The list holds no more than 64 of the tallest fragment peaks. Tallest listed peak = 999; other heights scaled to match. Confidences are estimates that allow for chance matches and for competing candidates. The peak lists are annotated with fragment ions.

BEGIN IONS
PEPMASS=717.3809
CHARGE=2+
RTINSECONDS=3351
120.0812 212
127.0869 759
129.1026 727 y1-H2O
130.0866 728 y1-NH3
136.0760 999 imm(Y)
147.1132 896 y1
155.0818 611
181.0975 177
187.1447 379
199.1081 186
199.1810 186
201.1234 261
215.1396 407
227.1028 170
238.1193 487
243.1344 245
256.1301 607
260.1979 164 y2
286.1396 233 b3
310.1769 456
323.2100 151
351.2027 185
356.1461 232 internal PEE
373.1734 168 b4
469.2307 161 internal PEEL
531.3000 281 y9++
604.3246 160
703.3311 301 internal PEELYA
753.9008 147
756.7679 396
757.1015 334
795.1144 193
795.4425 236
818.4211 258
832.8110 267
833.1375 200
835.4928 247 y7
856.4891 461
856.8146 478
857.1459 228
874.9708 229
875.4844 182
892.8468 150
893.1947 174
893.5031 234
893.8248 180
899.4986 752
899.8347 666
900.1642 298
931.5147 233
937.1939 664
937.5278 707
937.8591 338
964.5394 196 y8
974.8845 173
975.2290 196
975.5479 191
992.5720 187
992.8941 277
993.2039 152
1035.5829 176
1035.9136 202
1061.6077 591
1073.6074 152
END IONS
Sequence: GDISPEELYAVIK
Certainty: 99%
Chemical formula: C65H104N14O22; Share of listed intensity explained: 25%; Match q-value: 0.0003; Measured neutral mass: 1432.747 Da; Stretches of unproven order: G1-I3, E7-V11

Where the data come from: The peptides result from digestion with trypsin. Fragmented using HCD.